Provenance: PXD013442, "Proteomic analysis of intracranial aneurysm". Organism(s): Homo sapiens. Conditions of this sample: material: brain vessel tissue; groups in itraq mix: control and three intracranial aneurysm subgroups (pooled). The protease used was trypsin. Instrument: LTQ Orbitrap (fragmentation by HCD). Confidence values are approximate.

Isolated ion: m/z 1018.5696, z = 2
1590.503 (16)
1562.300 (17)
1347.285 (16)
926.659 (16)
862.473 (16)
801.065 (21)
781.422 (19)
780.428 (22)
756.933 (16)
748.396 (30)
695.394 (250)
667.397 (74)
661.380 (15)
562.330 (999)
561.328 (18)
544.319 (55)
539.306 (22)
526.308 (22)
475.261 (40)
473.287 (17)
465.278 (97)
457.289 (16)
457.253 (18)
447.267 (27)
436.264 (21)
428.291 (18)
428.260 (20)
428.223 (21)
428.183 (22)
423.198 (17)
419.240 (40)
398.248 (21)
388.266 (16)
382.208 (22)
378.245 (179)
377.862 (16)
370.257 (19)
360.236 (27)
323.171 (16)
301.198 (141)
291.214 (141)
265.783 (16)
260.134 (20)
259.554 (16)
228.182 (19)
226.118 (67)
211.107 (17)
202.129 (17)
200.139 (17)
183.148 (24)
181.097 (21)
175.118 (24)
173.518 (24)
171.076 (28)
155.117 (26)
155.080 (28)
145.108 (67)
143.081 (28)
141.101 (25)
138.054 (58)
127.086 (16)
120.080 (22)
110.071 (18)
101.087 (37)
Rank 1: (itraq4)-DYK(itraq4)PQVGVIADPSSK(itraq4)
ID confidence: very strong
Modified residues: an iTRAQ 4-plex tag on the N-terminus, an iTRAQ 4-plex tag on K3 and an iTRAQ 4-plex tag on K15 | Calculated mass: 2035.1315 Da | Precursor mass error: -3.4 ppm | Share of listed intensity explained: 65% | Bond coverage: 8 of 14 | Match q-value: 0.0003 | Protein: Collagen alpha-1(XII) chain (COL12A1, Q99715) | Protein positions: 2603-2617 | Taxon: Homo sapiens | Order not shown by the fragments: P4-I9, A10-D11
Fragment ions: 291.214 y1 | 378.245 y2 | 465.278 y3 | 562.330 y4 | 748.396 y6 | 260.134 b1 | 423.198 b2 | 695.394 b3 | 360.236 y2-H2O | 447.267 y3-H2O | 544.319 y4-H2O | 667.397 a3 | 226.118 PQ internal | 370.257 K(itraq4)P internal | 382.208 PQVG internal | 436.264 YK(itraq4) internal | 661.380 YK(itraq4)PQ internal | 145.108 whole tag